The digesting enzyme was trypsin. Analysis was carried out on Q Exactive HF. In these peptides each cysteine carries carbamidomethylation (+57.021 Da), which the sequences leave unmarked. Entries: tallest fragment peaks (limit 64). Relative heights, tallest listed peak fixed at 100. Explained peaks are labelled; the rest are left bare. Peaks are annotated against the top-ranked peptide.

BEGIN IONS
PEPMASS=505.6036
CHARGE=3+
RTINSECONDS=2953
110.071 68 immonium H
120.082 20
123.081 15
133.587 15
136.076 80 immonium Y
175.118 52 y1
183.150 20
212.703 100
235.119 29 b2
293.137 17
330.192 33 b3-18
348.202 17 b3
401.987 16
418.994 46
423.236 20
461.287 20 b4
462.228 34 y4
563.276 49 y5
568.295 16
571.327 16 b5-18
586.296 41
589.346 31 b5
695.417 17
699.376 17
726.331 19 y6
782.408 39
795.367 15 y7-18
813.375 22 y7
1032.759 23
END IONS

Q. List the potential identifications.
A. HPLLQLSYTATDR
ID confidence: 0.99

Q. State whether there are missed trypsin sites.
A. No missed sites.